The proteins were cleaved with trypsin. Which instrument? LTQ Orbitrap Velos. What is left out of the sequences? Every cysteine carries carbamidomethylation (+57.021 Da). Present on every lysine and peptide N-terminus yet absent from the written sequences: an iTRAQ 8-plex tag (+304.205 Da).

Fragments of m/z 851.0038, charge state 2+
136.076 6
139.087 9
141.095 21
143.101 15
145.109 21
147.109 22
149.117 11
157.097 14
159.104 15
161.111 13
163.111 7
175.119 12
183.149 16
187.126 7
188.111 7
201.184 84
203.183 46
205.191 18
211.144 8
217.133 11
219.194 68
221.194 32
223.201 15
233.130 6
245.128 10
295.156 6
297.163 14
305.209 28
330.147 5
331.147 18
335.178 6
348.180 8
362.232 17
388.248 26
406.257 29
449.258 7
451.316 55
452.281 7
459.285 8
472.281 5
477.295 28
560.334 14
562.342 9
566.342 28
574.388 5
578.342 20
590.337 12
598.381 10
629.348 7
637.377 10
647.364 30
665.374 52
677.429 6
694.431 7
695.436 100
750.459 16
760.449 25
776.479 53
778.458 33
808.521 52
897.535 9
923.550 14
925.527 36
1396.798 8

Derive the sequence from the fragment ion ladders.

The precursor, m/z 851.0038 with charge state 2+, has neutral mass 1699.993 Da.

y series from the C-terminal end, starting value H2O + H+ (19.018):
y2 566.342: +547.324 = maybe D + K(+304.21); order not shown
y4 776.479: +210.137 = maybe L/I + P; order not shown
y5 923.550: +147.071 = F
Last y ion to MH+: 777.45 = unidentified residues

b ions in order from the N-terminus, measured from a proton (1.007):
b1 406.257: +405.250 = T with the terminal +304.21
b2 477.295: +71.038 = A
b3 578.342: +101.047 = T
b4 665.374: +87.032 = S
b5 778.458: +113.084 = L/I
b6 925.527: +147.069 = F

What the steps support is TATSLF<gap 210.137><gap 547.324>; they leave the rest open. Any L could be I.

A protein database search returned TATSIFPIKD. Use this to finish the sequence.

210.137 = PI (calculated 210.137)
547.324 = K[iTRAQ8plex]D (calculated 547.327)
Peptide mass: 1699.997 Da (calculated).

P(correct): 0.99
Identified fragments: cleaved tag (305.209), b1 (406.257), b2-H2O (459.285), b2 (477.295), b3-H2O (560.334), y2 (566.342), b3 (578.342), a4 (637.377), b4-H2O (647.364), b4 (665.374), a5 (750.459), b5-H2O (760.449), y4 (776.479), b5 (778.458), a6 (897.535), y5 (923.550), b6 (925.527)